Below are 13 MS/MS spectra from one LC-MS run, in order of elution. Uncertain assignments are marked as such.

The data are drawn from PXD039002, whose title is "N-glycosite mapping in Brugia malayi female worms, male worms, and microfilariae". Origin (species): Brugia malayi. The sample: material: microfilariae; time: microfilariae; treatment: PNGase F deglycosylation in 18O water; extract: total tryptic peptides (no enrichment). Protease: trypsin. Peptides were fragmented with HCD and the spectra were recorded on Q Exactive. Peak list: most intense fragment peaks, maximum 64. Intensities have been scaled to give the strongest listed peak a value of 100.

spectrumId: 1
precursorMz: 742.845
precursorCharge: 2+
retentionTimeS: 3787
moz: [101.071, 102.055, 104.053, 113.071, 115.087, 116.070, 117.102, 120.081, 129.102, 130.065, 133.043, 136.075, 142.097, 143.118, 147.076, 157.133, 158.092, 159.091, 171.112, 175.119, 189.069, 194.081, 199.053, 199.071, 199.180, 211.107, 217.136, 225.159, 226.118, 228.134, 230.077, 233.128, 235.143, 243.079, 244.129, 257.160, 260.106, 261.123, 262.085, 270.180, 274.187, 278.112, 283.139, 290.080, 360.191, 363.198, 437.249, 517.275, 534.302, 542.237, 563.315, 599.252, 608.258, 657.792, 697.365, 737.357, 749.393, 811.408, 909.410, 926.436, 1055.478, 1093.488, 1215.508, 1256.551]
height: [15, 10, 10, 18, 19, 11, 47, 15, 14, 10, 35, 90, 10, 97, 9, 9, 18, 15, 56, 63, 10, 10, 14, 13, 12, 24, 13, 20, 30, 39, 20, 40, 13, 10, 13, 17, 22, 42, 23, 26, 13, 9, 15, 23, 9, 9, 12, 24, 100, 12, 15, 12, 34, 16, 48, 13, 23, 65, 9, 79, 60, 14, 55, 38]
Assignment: GLVC[Carbamidomethyl]EN[Deamidated]NYPYVR
Match probability: 0.95
Next best: -
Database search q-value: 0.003
Observed mass: 1483.675 Da
Order not fixed by the main ion series: G1-L2
Ion assignments: {"175.119": "y1 +R", "274.187": "y2 +V", "437.249": "y3 +Y", "534.302": "y4 +P", "697.365": "y5 +Y", "811.408": "y6 +N", "926.436": "y7 +N[Deamidated]", "1055.478": "y8 +E", "1215.508": "y9 +C[Carbamidomethyl]", "608.258": "y9^2+", "657.792": "y10^2+ +V", "171.112": "b2 +GL", "270.180": "b3 +V", "158.092": "y1-NH3", "257.160": "y2-NH3", "517.275": "y4-NH3", "909.410": "y7-NH3", "599.252": "y9-H2O^2+", "143.118": "a2", "230.077": "N[Deamidated]N internal", "233.128": "YP-CO internal", "260.106": "VC[Carbamidomethyl] internal", "261.123": "YP internal", "262.085": "C[Carbamidomethyl]E-CO internal", "278.112": "NY internal", "290.080": "C[Carbamidomethyl]E internal", "360.191": "PYV internal", "102.055": "imm E", "133.043": "imm C(cam)", "136.075": "imm Y"}

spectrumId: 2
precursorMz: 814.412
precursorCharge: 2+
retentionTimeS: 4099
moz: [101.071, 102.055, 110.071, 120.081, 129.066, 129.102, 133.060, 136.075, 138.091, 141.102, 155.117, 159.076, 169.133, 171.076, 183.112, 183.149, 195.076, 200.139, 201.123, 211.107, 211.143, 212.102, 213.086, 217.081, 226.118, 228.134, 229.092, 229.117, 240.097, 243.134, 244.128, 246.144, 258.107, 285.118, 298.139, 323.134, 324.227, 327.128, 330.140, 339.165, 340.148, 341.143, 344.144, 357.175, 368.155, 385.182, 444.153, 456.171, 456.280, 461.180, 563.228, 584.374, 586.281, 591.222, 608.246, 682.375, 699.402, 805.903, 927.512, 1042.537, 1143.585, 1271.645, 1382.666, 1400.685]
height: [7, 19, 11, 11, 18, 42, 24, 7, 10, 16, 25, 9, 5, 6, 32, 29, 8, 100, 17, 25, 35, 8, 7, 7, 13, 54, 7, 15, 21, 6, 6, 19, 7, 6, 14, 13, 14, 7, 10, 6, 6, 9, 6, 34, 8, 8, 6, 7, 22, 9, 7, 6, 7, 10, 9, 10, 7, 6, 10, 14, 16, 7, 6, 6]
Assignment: NLEQTDLDDKPLLN
Match probability: 0.99
Next best: -
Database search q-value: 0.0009
Observed mass: 1626.809 Da
Order not fixed by the main ion series: N1-L2, L7-D8, P11-L12
Ion assignments: {"133.060": "y1 +N", "246.144": "y2 +L", "456.280": "y4 +PL", "584.374": "y5 +K", "699.402": "y6 +D", "927.512": "y8 +LD", "1042.537": "y9 +D", "1143.585": "y10 +T", "1271.645": "y11 +Q", "1400.685": "y12 +E", "228.134": "b2 +NL", "357.175": "b3 +E", "586.281": "b5 +QT", "1382.666": "b12", "229.117": "y2-NH3", "682.375": "y6-NH3", "211.107": "b2-NH3", "339.165": "b3-H2O", "340.148": "b3-NH3", "200.139": "a2", "805.903": "precursor-NH3^2+", "183.149": "PL-CO internal", "211.143": "PL internal", "217.081": "TD internal", "240.097": "EQ-H2O internal", "243.134": "LE internal", "244.128": "DK internal", "258.107": "EQ internal", "324.227": "PLL internal", "344.144": "DLD internal", "101.071": "imm Q", "102.055": "imm E"}

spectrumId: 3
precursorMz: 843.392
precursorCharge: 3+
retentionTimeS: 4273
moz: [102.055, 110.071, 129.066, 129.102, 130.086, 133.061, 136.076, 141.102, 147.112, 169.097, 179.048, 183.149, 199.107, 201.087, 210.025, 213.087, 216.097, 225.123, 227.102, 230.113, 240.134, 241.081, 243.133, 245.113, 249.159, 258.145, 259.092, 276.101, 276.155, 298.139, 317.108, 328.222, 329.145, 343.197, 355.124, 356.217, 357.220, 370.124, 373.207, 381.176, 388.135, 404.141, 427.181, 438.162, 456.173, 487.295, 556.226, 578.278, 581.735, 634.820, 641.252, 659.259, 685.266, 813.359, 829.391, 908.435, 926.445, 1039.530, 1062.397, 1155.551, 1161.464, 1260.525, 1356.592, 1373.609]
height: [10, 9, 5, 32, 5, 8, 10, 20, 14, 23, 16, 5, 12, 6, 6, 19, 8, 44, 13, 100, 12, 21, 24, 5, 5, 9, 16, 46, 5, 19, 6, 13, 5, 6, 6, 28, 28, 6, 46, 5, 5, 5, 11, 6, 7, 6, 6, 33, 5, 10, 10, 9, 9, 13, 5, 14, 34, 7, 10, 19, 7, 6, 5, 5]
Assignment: EENTNASSNDVVLPAEEEEKLPN
Match probability: 0.90
Next best: -
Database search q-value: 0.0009
Observed mass: 2527.154 Da
Order not fixed by the main ion series: N3-A6, S7-D10, P14-K20
Ion assignments: {"133.061": "y1 +N", "230.113": "y2 +P", "343.197": "y3 +L", "1155.551": "y10", "578.278": "y10^2+", "634.820": "y11^2+ +L", "259.092": "b2 +EE", "659.259": "b6", "1062.397": "b10", "1161.464": "b11 +V", "1260.525": "b12 +V", "1373.609": "b13 +L", "213.087": "y2-NH3", "926.445": "y17-H2O^2+", "241.081": "b2-H2O", "355.124": "b3-H2O", "456.173": "b4-H2O", "641.252": "b6-H2O", "1356.592": "b13-NH3", "102.055": "a1", "298.139": "PAE internal", "317.108": "SND internal", "329.145": "NDV internal", "370.124": "EEE-H2O internal", "388.135": "EEE internal", "404.141": "SSND internal", "427.181": "PAEE internal", "556.226": "PAEEE internal", "685.266": "PAEEEE internal"}

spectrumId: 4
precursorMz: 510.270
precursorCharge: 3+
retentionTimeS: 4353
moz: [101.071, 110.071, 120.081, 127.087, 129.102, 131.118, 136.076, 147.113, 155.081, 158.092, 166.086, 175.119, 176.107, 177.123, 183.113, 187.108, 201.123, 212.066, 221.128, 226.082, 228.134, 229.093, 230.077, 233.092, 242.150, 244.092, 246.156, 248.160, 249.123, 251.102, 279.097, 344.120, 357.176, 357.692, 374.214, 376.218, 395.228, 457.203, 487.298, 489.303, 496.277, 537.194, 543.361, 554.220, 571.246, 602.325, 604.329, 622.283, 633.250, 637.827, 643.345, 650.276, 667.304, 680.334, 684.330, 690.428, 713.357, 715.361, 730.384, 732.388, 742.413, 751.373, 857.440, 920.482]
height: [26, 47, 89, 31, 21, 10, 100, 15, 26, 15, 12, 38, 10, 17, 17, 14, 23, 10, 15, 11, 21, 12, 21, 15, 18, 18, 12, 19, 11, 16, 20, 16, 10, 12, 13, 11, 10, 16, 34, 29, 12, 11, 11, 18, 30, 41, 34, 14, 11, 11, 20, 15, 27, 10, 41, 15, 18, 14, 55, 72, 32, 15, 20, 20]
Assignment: LNNDNLIQDLQAR via the M+2 peak
Match probability: 0.99
Next best: -
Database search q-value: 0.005
Observed mass: 1527.788 Da (M+2 peak)
Order not fixed by the main ion series: L1-N2, N3-D4
Ion assignments: {"175.119": "y1 +R", "246.156": "y2 +A", "374.214": "y3 +Q", "487.298": "y4 +L", "602.325": "y5 +D", "730.384": "y6 +Q", "228.134": "b2 +LN", "457.203": "b4 +ND", "571.246": "b5 +N", "684.330": "b6 +L", "158.092": "y1-NH3", "713.357": "y6-NH3", "554.220": "b5-NH3", "667.304": "b6-NH3", "344.120": "NND internal", "357.176": "IQD internal", "101.071": "imm Q"}

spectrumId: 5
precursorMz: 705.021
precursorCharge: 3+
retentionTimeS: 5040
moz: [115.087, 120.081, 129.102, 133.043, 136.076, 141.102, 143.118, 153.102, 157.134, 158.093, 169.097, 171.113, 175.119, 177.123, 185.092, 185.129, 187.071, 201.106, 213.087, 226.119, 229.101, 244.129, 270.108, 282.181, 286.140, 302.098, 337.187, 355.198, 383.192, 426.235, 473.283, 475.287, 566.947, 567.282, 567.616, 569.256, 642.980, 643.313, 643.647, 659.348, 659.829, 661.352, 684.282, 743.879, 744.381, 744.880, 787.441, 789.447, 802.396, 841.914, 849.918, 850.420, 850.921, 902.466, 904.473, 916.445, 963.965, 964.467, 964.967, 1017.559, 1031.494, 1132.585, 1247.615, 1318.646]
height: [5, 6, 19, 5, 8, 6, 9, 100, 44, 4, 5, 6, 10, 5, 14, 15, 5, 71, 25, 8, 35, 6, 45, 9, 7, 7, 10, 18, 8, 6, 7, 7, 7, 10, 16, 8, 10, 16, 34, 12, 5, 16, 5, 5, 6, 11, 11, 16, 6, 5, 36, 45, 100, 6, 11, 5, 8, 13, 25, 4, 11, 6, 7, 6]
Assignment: ALPMPDGLADDIDKGEINAR via the M+2 peak
Match probability: 0.90
Next best: -
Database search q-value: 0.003
Observed mass: 2112.041 Da (M+2 peak)
Order not fixed by the main ion series: A1-L2, P5-D6, G7-I12, G15-E16, I17-A19
Ion assignments: {"175.119": "y1 +R", "473.283": "y4 +INA", "659.348": "y6 +GE", "787.441": "y7 +K", "902.466": "y8 +D", "743.879": "y14^2+", "849.918": "y16^2+ +PD", "963.965": "y18^2+ +PM", "642.980": "y18^3+", "185.129": "b2 +AL", "282.181": "b3 +P", "158.093": "y1-NH3", "157.134": "a2", "643.313": "y18^3+ isotope", "643.647": "y18^3+ 2nd isotope", "744.381": "y14^2+ isotope", "744.880": "y14^2+ 2nd isotope", "850.420": "y16^2+ isotope", "850.921": "y16^2+ 2nd isotope", "964.467": "y18^2+ isotope", "964.967": "y18^2+ 2nd isotope"}

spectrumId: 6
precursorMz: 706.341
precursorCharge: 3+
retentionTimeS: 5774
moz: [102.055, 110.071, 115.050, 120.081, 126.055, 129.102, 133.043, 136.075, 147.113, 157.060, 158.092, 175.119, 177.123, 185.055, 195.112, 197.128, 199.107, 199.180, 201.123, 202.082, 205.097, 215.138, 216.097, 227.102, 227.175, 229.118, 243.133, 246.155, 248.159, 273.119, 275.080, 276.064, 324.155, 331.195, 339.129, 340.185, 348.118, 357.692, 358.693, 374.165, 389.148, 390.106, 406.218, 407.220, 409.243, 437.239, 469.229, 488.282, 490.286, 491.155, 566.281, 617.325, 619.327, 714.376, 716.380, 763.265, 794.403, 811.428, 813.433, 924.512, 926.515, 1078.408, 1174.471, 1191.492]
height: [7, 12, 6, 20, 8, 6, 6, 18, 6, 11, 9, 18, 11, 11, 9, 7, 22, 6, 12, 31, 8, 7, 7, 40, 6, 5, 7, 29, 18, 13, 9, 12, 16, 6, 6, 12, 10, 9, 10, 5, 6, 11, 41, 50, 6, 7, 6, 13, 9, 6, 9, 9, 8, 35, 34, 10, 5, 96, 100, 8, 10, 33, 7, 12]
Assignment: SNATNC[Carbamidomethyl]DLSDILPPELEAR via the M+2 peak
Match probability: 0.99
Next best: -
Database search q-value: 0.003
Observed mass: 2116.001 Da (M+2 peak)
Order not fixed by the main ion series: S1-N2, N5-D7, L8-D10, L16-E17
Ion assignments: {"175.119": "y1 +R", "246.155": "y2 +A", "488.282": "y4 +LE", "617.325": "y5 +E", "714.376": "y6 +P", "357.692": "y6^2+", "811.428": "y7 +P", "406.218": "y7^2+", "924.512": "y8 +L", "202.082": "b2 +SN", "273.119": "b3 +A", "374.165": "b4 +T", "763.265": "b7 +NC[Carbamidomethyl]D", "1078.408": "b10 +LSD", "1191.492": "b11 +I", "158.092": "y1-NH3", "794.403": "y7-NH3", "185.055": "b2-NH3", "1174.471": "b11-NH3", "324.155": "PPE internal", "340.185": "PEL internal", "389.148": "C[Carbamidomethyl]DL internal", "390.106": "NC[Carbamidomethyl]D internal", "437.239": "LPPE internal", "469.229": "PELE internal", "491.155": "TNC[Carbamidomethyl]D internal", "566.281": "PPELE internal", "102.055": "imm E", "133.043": "imm C(cam)"}

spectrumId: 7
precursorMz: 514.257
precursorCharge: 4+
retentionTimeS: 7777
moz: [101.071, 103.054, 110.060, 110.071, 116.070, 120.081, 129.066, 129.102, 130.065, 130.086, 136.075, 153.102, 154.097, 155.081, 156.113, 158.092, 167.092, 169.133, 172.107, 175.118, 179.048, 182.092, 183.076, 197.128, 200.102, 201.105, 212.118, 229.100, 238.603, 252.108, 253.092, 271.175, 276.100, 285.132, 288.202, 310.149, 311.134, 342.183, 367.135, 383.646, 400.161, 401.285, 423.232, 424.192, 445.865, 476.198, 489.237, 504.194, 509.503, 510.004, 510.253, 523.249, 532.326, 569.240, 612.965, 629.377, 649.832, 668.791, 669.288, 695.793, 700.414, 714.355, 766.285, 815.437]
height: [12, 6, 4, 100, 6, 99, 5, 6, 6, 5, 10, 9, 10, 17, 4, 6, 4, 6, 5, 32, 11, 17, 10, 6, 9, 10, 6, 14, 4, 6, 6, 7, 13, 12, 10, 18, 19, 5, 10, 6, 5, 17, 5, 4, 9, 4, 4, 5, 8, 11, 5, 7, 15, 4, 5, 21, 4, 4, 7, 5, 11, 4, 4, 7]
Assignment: QAQIFHDGGHFDAPMILR via the M+1 peak
Match probability: 0.99
Next best: -
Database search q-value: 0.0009
Observed mass: 2052.999 Da (M+1 peak)
Order not fixed by the main ion series: Q1-A2, Q3-F5, H6-F11
Ion assignments: {"175.118": "y1 +R", "288.202": "y2 +L", "401.285": "y3 +I", "532.326": "y4 +M", "629.377": "y5 +P", "700.414": "y6 +A", "815.437": "y7 +D", "489.237": "y13^3+", "200.102": "b2 +QA", "158.092": "y1-NH3", "271.175": "y2-NH3", "182.092": "b2-H2O", "183.076": "b2-NH3", "310.149": "b3-H2O", "311.134": "b3-NH3", "423.232": "b4-H2O", "668.791": "b12-NH3^2+", "101.071": "a1", "172.107": "a2", "509.503": "precursor-H2O^4+", "201.105": "PM-CO internal", "229.100": "PM internal", "252.108": "GGH internal", "253.092": "HD internal", "285.132": "FH internal", "342.183": "PMI internal", "367.135": "HDGG internal", "400.161": "FHD internal", "110.071": "imm H", "120.081": "imm F", "669.288": "b12-NH3^2+ isotope"}

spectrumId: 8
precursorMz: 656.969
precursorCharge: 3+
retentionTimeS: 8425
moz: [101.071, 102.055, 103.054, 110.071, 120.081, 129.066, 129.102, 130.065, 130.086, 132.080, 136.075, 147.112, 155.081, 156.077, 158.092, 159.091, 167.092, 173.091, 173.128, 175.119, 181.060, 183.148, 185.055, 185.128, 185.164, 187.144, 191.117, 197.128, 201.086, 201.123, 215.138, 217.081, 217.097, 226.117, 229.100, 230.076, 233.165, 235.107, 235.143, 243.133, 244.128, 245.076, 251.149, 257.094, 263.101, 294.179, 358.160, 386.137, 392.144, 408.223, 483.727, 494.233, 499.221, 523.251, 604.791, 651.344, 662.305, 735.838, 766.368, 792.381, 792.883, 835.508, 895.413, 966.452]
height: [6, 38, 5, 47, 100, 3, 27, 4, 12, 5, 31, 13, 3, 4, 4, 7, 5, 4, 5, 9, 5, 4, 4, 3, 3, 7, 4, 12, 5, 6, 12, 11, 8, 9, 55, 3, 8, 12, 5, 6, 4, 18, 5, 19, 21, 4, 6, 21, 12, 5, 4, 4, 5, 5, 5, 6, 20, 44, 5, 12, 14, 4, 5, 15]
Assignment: C[Pyro-carbamidomethyl]LELFDEIAEDKDNFK
Match probability: 0.75
Next best: -
Observed mass: 1967.885 Da
Ion assignments: {"147.112": "y1 +K", "294.179": "y2 +F", "408.223": "y3 +N", "523.251": "y4 +D", "651.344": "y5 +K", "766.368": "y6 +D", "895.413": "y7 +E", "966.452": "y8 +A", "483.727": "y8^2+", "604.791": "y10^2+ +EI", "662.305": "y11^2+ +D", "735.838": "y12^2+ +F", "792.381": "y13^2+ +L", "257.094": "b2 +C[Pyro-carbamidomethyl]L", "386.137": "b3 +E", "499.221": "b4 +L", "129.102": "y1-H2O", "130.086": "y1-NH3", "229.100": "a2", "173.091": "AE-CO internal", "185.128": "IA internal", "201.086": "AE internal", "215.138": "LE-CO internal", "217.081": "DE-CO internal", "230.076": "DN internal", "235.107": "FD-CO internal", "243.133": "LE internal", "244.128": "DK internal", "245.076": "DE internal", "263.101": "FD internal", "358.160": "DEI internal", "392.144": "FDE internal", "102.055": "imm E", "120.081": "imm F", "792.883": "y13^2+ isotope"}

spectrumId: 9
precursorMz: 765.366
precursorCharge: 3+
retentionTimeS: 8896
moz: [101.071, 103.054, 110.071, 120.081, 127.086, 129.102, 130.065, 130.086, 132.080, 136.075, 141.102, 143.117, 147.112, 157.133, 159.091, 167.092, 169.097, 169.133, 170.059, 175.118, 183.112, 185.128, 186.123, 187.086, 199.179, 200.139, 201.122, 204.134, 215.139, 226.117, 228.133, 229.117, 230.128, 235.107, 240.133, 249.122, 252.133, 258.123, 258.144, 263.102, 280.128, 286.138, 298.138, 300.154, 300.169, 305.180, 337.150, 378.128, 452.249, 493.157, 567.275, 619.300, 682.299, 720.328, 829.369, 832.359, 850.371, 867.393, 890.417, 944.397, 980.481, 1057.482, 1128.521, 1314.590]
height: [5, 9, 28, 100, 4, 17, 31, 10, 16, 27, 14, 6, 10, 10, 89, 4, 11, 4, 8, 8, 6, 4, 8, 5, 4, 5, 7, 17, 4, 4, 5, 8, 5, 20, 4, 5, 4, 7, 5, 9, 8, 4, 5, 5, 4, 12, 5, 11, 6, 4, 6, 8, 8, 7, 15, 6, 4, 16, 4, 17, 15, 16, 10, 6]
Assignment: not identified
Observed mass: 2293.076 Da

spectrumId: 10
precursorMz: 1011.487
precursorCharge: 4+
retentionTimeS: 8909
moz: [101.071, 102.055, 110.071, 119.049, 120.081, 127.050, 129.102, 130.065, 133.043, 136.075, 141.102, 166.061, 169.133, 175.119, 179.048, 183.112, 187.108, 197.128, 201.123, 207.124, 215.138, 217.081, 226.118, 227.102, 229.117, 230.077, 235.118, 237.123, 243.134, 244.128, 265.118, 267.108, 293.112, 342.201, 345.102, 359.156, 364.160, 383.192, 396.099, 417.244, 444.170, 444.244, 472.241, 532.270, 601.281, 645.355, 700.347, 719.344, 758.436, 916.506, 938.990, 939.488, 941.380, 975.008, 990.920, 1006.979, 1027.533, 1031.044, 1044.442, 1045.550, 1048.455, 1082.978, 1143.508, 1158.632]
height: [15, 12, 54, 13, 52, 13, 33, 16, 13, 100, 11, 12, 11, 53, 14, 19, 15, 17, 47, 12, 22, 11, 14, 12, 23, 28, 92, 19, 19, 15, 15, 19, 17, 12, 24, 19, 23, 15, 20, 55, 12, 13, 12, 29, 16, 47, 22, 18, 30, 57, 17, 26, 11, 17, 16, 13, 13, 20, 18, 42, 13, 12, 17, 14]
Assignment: KDDIEVNDDVGGDDTYEVLAPHELNQLEGTLIDLER via the M+3 peak
Match probability: 0.70
Next best: KDDIEVNDDVGGDDTYEVLAPHELN[Deamidated]QLEGTLIDLER via the M+2 peak 0.15
Observed mass: 4041.919 Da (M+3 peak)
Ion assignments, assuming the first: {"175.119": "y1 +R", "417.244": "y3 +LE", "532.270": "y4 +D", "645.355": "y5 +I", "758.436": "y6 +L", "916.506": "y8 +GT", "1045.550": "y9 +E", "1158.632": "y10 +L", "938.990": "y16^2+", "1031.044": "y18^2+ +LA", "244.128": "b2 +KD", "359.156": "b3 +D", "472.241": "b4 +I", "601.281": "b5 +E", "700.347": "b6 +V", "1044.442": "b9 +NDD", "1143.508": "b10 +V", "1027.533": "y9-H2O", "226.118": "b2-H2O", "227.102": "b2-NH3", "444.244": "a4", "197.128": "TL-H2O internal", "201.123": "DI-CO internal", "207.124": "PH-CO internal", "215.138": "TL internal", "217.081": "DT internal", "229.117": "DI internal", "230.077": "ND internal", "235.118": "PH internal", "237.123": "TY-CO internal", "243.134": "IE internal", "265.118": "TY internal", "267.108": "HE internal", "293.112": "YE internal", "342.201": "IEV internal", "345.102": "NDD internal", "364.160": "PHE internal", "444.170": "VNDD internal", "719.344": "PHELNQ internal", "101.071": "imm Q", "102.055": "imm E", "110.071": "imm H", "136.075": "imm Y", "939.488": "y16^2+ isotope"}

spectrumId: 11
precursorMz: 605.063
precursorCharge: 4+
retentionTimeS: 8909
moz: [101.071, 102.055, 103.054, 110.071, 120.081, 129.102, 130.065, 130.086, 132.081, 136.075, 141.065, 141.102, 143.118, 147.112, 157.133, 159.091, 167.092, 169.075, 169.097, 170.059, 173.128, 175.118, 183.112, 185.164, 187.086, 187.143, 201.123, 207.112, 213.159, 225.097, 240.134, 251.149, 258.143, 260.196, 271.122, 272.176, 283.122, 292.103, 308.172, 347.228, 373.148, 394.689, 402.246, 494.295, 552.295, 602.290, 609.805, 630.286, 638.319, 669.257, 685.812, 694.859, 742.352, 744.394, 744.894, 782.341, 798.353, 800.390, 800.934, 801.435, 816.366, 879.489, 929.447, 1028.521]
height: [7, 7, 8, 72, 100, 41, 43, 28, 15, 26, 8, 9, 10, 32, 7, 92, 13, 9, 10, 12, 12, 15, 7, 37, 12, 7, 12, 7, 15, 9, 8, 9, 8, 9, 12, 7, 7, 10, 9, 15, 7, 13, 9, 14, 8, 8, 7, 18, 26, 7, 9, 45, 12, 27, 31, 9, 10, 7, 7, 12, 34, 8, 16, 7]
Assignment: KEEGWWLVIGDHSSNALFSIK via the M+1 peak
Match probability: 0.99
Next best: -
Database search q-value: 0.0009
Observed mass: 2416.223 Da (M+1 peak)
Order not fixed by the main ion series: K1-E2, E3-W5, H12-S13, S14-L17
Ion assignments: {"147.112": "y1 +K", "260.196": "y2 +I", "347.228": "y3 +S", "494.295": "y4 +F", "879.489": "y8", "552.295": "y10^2+ +HS", "609.805": "y11^2+ +D", "638.319": "y12^2+ +G", "694.859": "y13^2+ +I", "744.394": "y14^2+ +V", "800.934": "y15^2+ +L", "258.143": "b2 +KE", "630.286": "b5 +EGW", "816.366": "b6 +W", "929.447": "b7 +L", "1028.521": "b8 +V", "129.102": "y1-H2O", "130.086": "y1-NH3", "240.134": "b2-H2O", "798.353": "b6-H2O", "602.290": "a5", "173.128": "SI-CO internal", "183.112": "SI-H2O internal", "185.164": "LV-CO internal", "201.123": "SI internal", "213.159": "LV internal", "225.097": "HS internal", "373.148": "EGW internal", "102.055": "imm E", "110.071": "imm H", "120.081": "imm F", "159.091": "imm W", "744.894": "y14^2+ isotope", "801.435": "y15^2+ isotope"}

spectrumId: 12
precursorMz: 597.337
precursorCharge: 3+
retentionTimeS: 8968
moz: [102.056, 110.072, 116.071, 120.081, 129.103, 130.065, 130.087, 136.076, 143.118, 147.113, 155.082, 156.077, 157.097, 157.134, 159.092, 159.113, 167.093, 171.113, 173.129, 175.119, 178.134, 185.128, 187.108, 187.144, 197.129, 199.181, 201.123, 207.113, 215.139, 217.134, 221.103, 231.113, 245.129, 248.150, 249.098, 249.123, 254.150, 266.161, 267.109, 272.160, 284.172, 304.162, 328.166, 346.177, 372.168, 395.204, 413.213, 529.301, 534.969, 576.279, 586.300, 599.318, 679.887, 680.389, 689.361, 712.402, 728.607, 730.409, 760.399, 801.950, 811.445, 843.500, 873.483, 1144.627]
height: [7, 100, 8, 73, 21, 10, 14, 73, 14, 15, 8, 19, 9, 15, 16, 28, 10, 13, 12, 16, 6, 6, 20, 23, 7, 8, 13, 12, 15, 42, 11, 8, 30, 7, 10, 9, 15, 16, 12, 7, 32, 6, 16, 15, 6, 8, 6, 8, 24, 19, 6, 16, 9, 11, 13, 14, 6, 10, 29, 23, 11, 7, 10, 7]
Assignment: VSPFTLGTLIALYEHK via the M+1 peak
Match probability: 0.99
Next best: -
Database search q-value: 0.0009
Observed mass: 1788.989 Da (M+1 peak)
Order not fixed by the main ion series: V1-S2, P3-F4, T5-L6, G7-L9
Ion assignments: {"147.113": "y1 +K", "284.172": "y2 +H", "413.213": "y3 +E", "207.113": "y3^2+", "576.279": "y4 +Y", "689.361": "y5 +L", "760.399": "y6 +A", "873.483": "y7 +I", "1144.627": "y10 +GTL", "679.887": "y12^2+ +TL", "801.950": "y14^2+ +PF", "534.969": "y14^3+", "187.108": "b2 +VS", "129.103": "y1-H2O", "130.087": "y1-NH3", "266.161": "y2-H2O", "395.204": "y3-H2O", "159.113": "a2", "143.118": "LG-CO internal", "157.134": "IA-CO internal", "171.113": "LG internal", "185.128": "IA internal", "187.144": "TL-CO internal", "197.129": "TL-H2O internal", "215.139": "TL internal", "217.134": "PF-CO internal", "231.113": "FT-H2O internal", "245.129": "PF internal", "249.098": "EH-H2O internal", "249.123": "FT internal", "254.150": "TLG-H2O internal", "267.109": "EH internal", "272.160": "TLG internal", "328.166": "PFT-H2O internal", "346.177": "PFT internal", "102.056": "imm E", "110.072": "imm H", "120.081": "imm F", "136.076": "imm Y", "680.389": "y12^2+ isotope"}

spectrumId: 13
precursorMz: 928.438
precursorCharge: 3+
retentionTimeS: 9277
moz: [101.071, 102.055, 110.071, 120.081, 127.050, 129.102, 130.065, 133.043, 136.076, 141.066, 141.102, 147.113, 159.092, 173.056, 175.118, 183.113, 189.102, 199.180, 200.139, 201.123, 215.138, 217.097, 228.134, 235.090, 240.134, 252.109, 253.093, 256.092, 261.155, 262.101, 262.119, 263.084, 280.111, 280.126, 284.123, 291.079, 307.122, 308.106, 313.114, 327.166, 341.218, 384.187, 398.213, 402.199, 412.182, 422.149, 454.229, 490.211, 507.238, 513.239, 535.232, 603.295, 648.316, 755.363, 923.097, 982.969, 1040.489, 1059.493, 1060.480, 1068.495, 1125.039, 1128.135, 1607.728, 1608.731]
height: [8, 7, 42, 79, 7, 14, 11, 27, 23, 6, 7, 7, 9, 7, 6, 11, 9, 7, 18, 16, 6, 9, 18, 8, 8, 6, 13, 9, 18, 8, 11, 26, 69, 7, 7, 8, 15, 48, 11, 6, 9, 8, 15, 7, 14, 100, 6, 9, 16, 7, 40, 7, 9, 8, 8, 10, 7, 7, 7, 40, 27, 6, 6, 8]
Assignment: C[Carbamidomethyl]FNIIGN[Deamidated]GTVVNLDSFFEELDHNK
Match probability: 0.75
Next best: C[Carbamidomethyl]FNIIGNGTVVN[Deamidated]LDSFFEELDHNK 0.10
Observed mass: 2782.292 Da
Ion assignments, assuming the first: {"147.113": "y1 +K", "261.155": "y2 +N", "398.213": "y3 +H", "513.239": "y4 +D", "755.363": "y6 +EL", "1607.728": "y13", "1068.495": "y19^2+", "1125.039": "y20^2+ +I", "308.106": "b2 +C[Carbamidomethyl]F", "422.149": "b3 +N", "535.232": "b4 +I", "648.316": "b5 +I", "129.102": "y1-H2O", "507.238": "y8-H2O^2+", "1059.493": "b10-H2O", "1060.480": "b10-NH3", "133.043": "a1", "280.111": "a2", "173.056": "GN[Deamidated] internal", "183.113": "TV-H2O internal", "200.139": "NI-CO internal", "201.123": "TV internal", "228.134": "NI internal", "252.109": "HN internal", "253.093": "DH internal", "262.119": "FN internal", "341.218": "NII internal", "102.055": "imm E", "110.071": "imm H", "120.081": "imm F", "1608.731": "y13 isotope"}